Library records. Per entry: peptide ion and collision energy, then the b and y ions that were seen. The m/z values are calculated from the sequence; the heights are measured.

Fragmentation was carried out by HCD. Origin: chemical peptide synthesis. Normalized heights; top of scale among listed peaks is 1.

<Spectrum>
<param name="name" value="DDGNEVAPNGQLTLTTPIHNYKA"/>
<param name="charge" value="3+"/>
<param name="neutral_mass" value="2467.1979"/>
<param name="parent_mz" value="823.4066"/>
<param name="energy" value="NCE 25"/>
<mz>218.150 231.061 402.126 421.730 495.256 531.168 629.843 630.237 632.315 701.274 778.925 842.452 884.473 919.992 943.500 969.526 1034.047 1044.547 1119.579 1258.679</mz>
<abundance>0.04 0.06 0.10 0.03 0.03 0.18 0.02 0.09 0.03 0.07 0.09 0.11 1.00 0.85 0.06 0.27 0.11 0.07 0.02 0.06</abundance>
<annotation>"y2" "b2" "b4" "y7^2+" "y4" "b5" "y11^2+" "b6" "y5" "b7" "y14^2+" "y7" "y16^2+" "y17^2+" "y8" "y18^2+" "y19^2+" "y9" "y21^2+" "y11"</annotation>
</Spectrum>

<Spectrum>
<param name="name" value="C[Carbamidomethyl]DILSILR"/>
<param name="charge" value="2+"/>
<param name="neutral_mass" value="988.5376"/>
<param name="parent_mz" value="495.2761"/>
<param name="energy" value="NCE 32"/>
<mz>175.119 276.065 288.203 389.149 401.287 488.319 601.403 714.487 829.514</mz>
<abundance>0.18 0.89 0.09 0.36 0.10 0.80 1.00 0.57 0.23</abundance>
<annotation>"y1" "b2" "y2" "b3" "y3" "y4" "y5" "y6" "y7"</annotation>
</Spectrum>

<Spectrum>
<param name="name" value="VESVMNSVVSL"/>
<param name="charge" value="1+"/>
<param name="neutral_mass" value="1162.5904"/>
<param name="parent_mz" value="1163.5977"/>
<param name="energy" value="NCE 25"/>
<mz>229.118 316.150 318.202 415.219 546.259 660.302 747.334 749.386 846.403 945.471</mz>
<abundance>0.05 0.12 0.04 0.17 0.23 0.40 0.85 0.22 1.00 0.72</abundance>
<annotation>"b2" "b3" "y3" "b4" "b5" "b6" "b7" "y7" "b8" "b9"</annotation>
</Spectrum>

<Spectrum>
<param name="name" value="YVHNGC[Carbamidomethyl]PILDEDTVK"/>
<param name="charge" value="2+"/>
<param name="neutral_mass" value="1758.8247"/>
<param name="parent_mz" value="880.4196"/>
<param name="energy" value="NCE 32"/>
<mz>147.113 246.181 347.229 400.198 462.256 471.219 514.241 571.262 585.274 591.298 706.325 731.293 749.354 798.888 819.409 941.430 1029.546 1054.514 1169.541 1189.577 1246.598 1360.641 1413.610 1497.700</mz>
<abundance>0.16 0.12 0.13 0.55 0.09 0.02 0.14 0.08 0.02 0.22 0.17 0.29 1.00 0.06 0.16 0.10 0.64 0.11 0.08 0.10 0.34 0.31 0.02 0.02</abundance>
<annotation>"y1" "y2" "y3" "b3" "y4" "b8^2+" "b4" "b5" "b10^2+" "y5" "y6" "b6" "y13^2+" "y14^2+" "y7" "b8" "y9" "b9" "b10" "y10" "y11" "y12" "b12" "y13"</annotation>
</Spectrum>